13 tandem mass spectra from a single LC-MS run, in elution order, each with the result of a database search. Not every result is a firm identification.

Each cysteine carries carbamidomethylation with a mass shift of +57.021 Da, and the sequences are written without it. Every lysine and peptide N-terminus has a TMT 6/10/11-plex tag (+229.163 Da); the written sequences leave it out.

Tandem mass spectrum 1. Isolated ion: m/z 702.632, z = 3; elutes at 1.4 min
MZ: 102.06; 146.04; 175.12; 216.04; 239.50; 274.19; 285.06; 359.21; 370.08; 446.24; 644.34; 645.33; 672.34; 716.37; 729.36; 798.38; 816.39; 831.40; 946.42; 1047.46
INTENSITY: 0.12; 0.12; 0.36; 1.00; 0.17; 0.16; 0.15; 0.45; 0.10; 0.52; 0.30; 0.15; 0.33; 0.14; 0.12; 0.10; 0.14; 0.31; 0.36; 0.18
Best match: ESPEGSY(ph)TDDANQEVR
ID confidence: low, 40%
Other possibilities: ESPEGS(ph)YTDDANQEVR [very low, 30%]; ESPEGSYT(ph)DDANQEVR [very low, 25%]
Fragment annotation, taking the likeliest candidate:
- 102.06: Imm-E
- 175.12: y1+
- 216.04: Imm-Y(ph)
- 274.19: y2+
- 359.21: b1+
- 446.24: b2+
- 644.34: a4+
- 645.33: y5+
- 672.34: b4+
- 716.37: y6+
- 729.36: b5+
- 798.38: b6-H2O+
- 816.39: b6+
- 831.40: y7+
- 946.42: y8+
- 1047.46: y9+

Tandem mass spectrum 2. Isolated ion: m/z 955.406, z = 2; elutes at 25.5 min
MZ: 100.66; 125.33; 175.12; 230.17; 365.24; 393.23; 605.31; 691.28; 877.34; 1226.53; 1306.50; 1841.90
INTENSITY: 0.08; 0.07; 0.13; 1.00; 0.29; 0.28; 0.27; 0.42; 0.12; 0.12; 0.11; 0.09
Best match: YPDPSEDADSSY(ph)VR
ID confidence: fairly high, 85%
Fragment annotation:
- 175.12: y1+
- 230.17: whole tag
- 365.24: a1+
- 393.23: b1+
- 605.31: b3+
- 691.28: y5+
- 877.34: y7+

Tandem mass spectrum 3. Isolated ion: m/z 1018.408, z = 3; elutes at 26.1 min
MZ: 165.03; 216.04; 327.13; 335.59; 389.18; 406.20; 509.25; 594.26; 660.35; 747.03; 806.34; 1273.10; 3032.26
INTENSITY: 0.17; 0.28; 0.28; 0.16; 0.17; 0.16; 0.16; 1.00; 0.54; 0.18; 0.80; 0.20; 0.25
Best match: QNSTPESDY(ph)DNTPNDMEPDGMGSSR
ID confidence: very low, 35%
Other possibilities: QNSTPESDYDNT(ph)PNDMEPDGMGSSR [very low, 15%]; QNSTPES(ph)DYDNTPNDMEPDGMGSSR [very low, 10%]
Fragment annotation, taking the likeliest candidate:
- 216.04: Imm-Y(ph)
- 327.13: internal PND
- 389.18: y4-NH3+
- 406.20: y4+
- 594.26: y6+
- 660.35: b4+
- 806.34: y8+

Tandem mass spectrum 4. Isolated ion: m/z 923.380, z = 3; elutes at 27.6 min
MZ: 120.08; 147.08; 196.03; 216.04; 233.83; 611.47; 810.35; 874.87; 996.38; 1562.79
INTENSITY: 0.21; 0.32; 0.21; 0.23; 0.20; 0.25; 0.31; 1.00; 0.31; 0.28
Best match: SSQREEGDNEEEEY(ph)FVAQGQQ
ID confidence: low, 60%
Fragment annotation:
- 120.08: Imm-F
- 147.08: y1+
- 216.04: Imm-Y(ph)
- 810.35: b12++
- 874.87: b13++
- 996.38: b14++

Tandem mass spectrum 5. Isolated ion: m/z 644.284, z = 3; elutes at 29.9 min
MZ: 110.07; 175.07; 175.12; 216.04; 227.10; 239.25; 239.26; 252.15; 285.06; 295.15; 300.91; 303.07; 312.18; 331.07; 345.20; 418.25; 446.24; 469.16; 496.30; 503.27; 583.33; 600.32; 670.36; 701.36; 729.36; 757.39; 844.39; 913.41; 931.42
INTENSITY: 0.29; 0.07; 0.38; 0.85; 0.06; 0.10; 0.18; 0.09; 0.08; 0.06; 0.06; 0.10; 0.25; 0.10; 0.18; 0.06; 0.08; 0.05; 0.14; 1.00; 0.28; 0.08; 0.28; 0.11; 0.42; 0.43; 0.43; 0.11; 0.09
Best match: DTGPEDSY(ph)SSSAIHR
ID confidence: medium, 75%
Other possibilities: DTGPEDS(ph)YSSSAIHR [very low, 20%]; DTGPEDSYS(ph)SSAIHR [very low, 5%]
Fragment annotation, taking the likeliest candidate:
- 110.07: Imm-H
- 175.07: internal SS
- 175.12: y1+
- 216.04: Imm-Y(ph)
- 227.10: internal PE
- 295.15: y2-NH3+
- 303.07: internal SY(ph)-CO
- 312.18: y2+
- 331.07: internal SY(ph)
- 345.20: b1+
- 418.25: a2+
- 446.24: b2+
- 496.30: y4+
- 503.27: b3+
- 583.33: y5+
- 600.32: b4+
- 670.36: y6+
- 701.36: a5+
- 729.36: b5+
- 757.39: y7+
- 844.39: b6+
- 913.41: b7-H2O+
- 931.42: b7+

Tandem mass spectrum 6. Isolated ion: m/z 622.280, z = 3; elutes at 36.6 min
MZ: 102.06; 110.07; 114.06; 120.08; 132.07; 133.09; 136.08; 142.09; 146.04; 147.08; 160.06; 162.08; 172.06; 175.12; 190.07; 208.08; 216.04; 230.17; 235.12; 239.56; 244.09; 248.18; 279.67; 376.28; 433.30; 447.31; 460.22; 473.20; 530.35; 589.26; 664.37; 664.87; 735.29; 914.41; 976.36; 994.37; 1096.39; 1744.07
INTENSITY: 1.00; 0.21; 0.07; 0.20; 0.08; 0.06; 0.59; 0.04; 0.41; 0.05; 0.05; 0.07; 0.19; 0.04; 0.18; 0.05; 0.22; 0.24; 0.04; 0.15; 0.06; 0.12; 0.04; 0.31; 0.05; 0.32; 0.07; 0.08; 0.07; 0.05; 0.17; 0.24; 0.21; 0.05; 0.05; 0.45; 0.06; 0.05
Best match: Y(ph)FDSGDYNM(ox)AK
ID confidence: high, 99%
Fragment annotation:
- 120.08: Imm-F
- 136.08: Imm-Y
- 216.04: Imm-Y(ph)
- 230.17: whole tag
- 376.28: y1+
- 447.31: y2+
- 473.20: b1+
- 530.35: y3-CH4SO+
- 735.29: b3+
- 976.36: b6-H2O+
- 994.37: b6+

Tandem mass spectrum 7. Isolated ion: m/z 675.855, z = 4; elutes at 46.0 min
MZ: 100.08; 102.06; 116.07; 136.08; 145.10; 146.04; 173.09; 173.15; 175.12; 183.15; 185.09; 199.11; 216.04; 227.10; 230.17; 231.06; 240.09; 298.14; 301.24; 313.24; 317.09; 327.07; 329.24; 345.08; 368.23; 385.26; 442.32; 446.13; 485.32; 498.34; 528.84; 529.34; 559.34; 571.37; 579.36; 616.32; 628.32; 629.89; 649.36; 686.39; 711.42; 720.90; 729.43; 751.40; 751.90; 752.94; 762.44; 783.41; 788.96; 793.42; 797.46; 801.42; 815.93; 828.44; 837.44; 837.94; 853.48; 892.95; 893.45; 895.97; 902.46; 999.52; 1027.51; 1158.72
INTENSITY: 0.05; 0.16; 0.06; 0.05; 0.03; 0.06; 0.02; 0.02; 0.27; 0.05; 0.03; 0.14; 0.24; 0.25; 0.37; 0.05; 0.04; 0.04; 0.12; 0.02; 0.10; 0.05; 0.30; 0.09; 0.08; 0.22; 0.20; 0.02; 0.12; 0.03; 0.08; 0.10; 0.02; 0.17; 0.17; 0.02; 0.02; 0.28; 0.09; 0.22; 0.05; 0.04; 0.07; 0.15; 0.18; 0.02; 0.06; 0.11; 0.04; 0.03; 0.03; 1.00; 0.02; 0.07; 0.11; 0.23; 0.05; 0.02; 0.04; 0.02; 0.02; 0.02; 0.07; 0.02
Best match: VLEDDPEAT(ph)YTTSGGKIPIR
ID confidence: medium, 80%
Other possibilities: VLEDDPEATY(ph)TTSGGKIPIR [very low, 15%]
Fragment annotation, taking the likeliest candidate:
- 102.06: Imm-E
- 136.08: Imm-Y
- 175.12: y1+
- 199.11: internal PE-CO
- 227.10: internal PE
- 230.17: whole tag
- 231.06: internal DD
- 298.14: internal PEA
- 301.24: a1+
- 317.09: internal T(ph)Y-CO
- 327.07: internal T(ph)Y-H2O
- 329.24: b1+
- 345.08: internal T(ph)Y
- 368.23: y3-NH3+
- 385.26: y3+
- 442.32: b2+
- 446.13: internal T(ph)YT
- 485.32: y7++
- 498.34: y4+
- 528.84: y8++
- 529.34: y8++ 13C
- 559.34: internal SGGK
- 571.37: b3+
- 579.36: y9++
- 629.89: y10++
- 686.39: b4+
- 711.42: y11++
- 752.94: y12-H3PO4++
- 783.41: b5-H2O+
- 793.42: y12-NH3++
- 801.42: b5+
- 828.44: y13-H2O++
- 837.44: y13++
- 892.95: y14-H2O++
- 893.45: y14-NH3++
- 999.52: a7+
- 1027.51: b7+

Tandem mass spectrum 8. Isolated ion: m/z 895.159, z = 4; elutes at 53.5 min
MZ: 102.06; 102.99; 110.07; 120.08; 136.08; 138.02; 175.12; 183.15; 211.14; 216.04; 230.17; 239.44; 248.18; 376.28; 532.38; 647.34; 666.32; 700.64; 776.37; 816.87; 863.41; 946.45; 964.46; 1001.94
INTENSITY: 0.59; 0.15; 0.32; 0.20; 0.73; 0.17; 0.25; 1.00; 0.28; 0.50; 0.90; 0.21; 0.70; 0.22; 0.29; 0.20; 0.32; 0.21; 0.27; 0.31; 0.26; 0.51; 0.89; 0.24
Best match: MSAQESTPIMNGVTGPDGEDY(ph)SPWADRK
ID confidence: medium, 80%
Other possibilities: MSAQESTPIMNGVTGPDGEDYS(ph)PWADRK [very low, 5%]
Fragment annotation, taking the likeliest candidate:
- 102.06: Imm-E
- 136.08: Imm-Y
- 183.15: internal PI-CO
- 211.14: internal PI
- 216.04: Imm-Y(ph)
- 230.17: whole tag
- 376.28: y1+
- 532.38: y2+
- 647.34: b4+
- 666.32: y8++
- 776.37: b5+
- 816.87: y11++
- 863.41: b6+
- 946.45: b7-H2O+
- 964.46: b7+
- 1001.94: y15++

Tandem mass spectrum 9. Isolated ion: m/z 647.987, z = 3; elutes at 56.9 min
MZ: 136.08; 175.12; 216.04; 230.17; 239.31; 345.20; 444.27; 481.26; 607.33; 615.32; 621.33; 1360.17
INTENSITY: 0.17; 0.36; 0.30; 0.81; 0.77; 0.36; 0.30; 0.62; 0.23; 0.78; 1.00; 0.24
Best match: DVYEEDS(ph)YVKR isolated at M+1
ID confidence: fairly high, 85%
Fragment annotation:
- 136.08: Imm-Y
- 175.12: y1+
- 230.17: whole tag
- 345.20: b1+
- 444.27: b2+
- 481.26: y5++
- 607.33: b3+

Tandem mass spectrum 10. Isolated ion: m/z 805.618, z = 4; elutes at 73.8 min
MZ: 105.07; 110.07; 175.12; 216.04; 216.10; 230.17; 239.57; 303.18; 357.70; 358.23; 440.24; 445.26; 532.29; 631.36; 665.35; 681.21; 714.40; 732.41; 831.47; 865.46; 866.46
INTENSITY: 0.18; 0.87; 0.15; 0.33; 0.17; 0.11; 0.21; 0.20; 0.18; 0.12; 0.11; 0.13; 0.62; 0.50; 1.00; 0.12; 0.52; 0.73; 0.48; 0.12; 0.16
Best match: QSSVTVVS(ph)QYDNLEDY(ph)HSLPQHQR
ID confidence: very low, 30%
Other possibilities: QSSVTVVSQY(ph)DNLEDY(ph)HSLPQHQR [very low, 25%]; QSSVTVVS(ph)QY(ph)DNLEDYHSLPQHQR [very low, 20%]; QSSVTVVSQYDNLEDY(ph)HS(ph)LPQHQR [very low, 10%]
Fragment annotation, taking the likeliest candidate:
- 110.07: Imm-H
- 175.12: y1+
- 216.04: Imm-Y(ph)
- 230.17: whole tag
- 303.18: y2+
- 358.23: b1+
- 440.24: y3+
- 445.26: b2+
- 532.29: b3+
- 631.36: b4+
- 665.35: y5+
- 714.40: b5-H2O+
- 732.41: b5+
- 831.47: b6+
- 865.46: y7+

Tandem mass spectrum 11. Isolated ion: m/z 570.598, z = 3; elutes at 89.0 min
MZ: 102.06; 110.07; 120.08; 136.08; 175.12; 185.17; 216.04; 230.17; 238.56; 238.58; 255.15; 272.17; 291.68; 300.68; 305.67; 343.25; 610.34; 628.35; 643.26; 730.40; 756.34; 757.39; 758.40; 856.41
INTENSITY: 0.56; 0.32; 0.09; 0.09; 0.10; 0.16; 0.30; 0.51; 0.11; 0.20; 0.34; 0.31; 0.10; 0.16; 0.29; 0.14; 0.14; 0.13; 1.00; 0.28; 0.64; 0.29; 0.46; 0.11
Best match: IDST(ph)EVIY(ph)QPR
ID confidence: low, 60%
Other possibilities: IDS(ph)TEVIY(ph)QPR [very low, 35%]
Fragment annotation, taking the likeliest candidate:
- 102.06: Imm-E
- 136.08: Imm-Y
- 175.12: y1+
- 216.04: Imm-Y(ph)
- 230.17: whole tag
- 255.15: y2-NH3+
- 272.17: y2+
- 343.25: b1+
- 628.35: b4-H3PO4+
- 643.26: y4+
- 756.34: y5+
- 757.39: b5-H3PO4+

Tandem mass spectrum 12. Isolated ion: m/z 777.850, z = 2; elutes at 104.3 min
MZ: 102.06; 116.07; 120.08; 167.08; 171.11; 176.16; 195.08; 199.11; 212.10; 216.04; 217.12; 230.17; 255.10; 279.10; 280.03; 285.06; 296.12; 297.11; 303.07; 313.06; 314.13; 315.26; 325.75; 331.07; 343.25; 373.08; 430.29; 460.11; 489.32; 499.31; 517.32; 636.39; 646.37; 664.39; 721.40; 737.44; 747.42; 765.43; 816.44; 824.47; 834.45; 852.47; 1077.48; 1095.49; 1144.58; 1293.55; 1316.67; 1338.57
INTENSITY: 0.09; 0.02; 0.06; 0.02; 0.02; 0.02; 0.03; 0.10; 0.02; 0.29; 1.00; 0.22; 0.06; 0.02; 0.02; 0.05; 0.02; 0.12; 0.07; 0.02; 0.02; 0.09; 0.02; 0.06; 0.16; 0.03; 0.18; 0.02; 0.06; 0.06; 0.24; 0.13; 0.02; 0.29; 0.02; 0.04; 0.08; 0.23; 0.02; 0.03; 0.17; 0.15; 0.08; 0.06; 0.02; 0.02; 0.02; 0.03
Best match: LSSFTSY(ph)ENPT
ID confidence: high, 99%
Fragment annotation:
- 102.06: y1-H2O+
- 120.08: Imm-F
- 199.11: y2-H2O+
- 212.10: internal NP
- 216.04: Imm-Y(ph)
- 217.12: y2+
- 230.17: whole tag
- 303.07: internal SY(ph)-CO
- 313.06: internal SY(ph)-H2O
- 314.13: y3-NH3+
- 315.26: a1+
- 331.07: internal SY(ph)
- 343.25: b1+
- 373.08: internal Y(ph)E
- 430.29: b2+
- 460.11: internal SY(ph)E
- 489.32: a3+
- 499.31: b3-H2O+
- 517.32: b3+
- 636.39: a4+
- 646.37: b4-H2O+
- 664.39: b4+
- 737.44: a5+
- 747.42: b5-H2O+
- 765.43: b5+
- 824.47: a6+
- 834.45: b6-H2O+
- 852.47: b6+
- 1077.48: b7-H2O+
- 1095.49: b7+
- 1338.57: b9+

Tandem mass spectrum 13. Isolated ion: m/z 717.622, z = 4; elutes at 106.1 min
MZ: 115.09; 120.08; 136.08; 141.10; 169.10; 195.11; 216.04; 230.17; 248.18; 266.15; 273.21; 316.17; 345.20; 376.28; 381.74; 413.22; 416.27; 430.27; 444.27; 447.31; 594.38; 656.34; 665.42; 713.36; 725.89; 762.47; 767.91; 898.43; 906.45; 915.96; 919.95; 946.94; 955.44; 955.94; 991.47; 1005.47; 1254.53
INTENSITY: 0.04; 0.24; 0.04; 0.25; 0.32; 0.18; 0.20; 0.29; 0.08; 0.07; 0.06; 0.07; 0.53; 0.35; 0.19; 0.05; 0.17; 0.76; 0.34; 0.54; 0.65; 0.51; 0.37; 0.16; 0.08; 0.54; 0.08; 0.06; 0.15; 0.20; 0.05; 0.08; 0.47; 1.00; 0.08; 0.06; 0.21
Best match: DVPDGPLLREET(ph)YDVPPAFAK
ID confidence: low, 50%
Other possibilities: DVPDGPLLREETY(ph)DVPPAFAK [low, 45%]
Fragment annotation, taking the likeliest candidate:
- 120.08: Imm-F
- 136.08: Imm-Y
- 141.10: internal PA-CO
- 169.10: internal PA
- 195.11: internal PP
- 230.17: whole tag
- 266.15: internal PPA
- 316.17: internal PAF
- 345.20: b1+
- 376.28: y1+
- 381.74: y5++
- 413.22: internal PPAF
- 416.27: a2+
- 430.27: y6++
- 444.27: b2+
- 447.31: y2+
- 594.38: y3+
- 656.34: b4+
- 665.42: y4+
- 713.36: b5+
- 725.89: b11++
- 762.47: y5+
- 906.45: b14-H3PO4++
- 955.44: b14++
- 955.94: b14++ 13C

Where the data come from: Organism(s): Homo sapiens. Sample details: material: epithelial cells; health: HER2-positive breast cancer; extract: phosphotyrosine immunoprecipitation and IMAC phosphopeptide enrichment. Proteolytic enzyme: trypsin. Instrument = Q Exactive; fragmentation = HCD.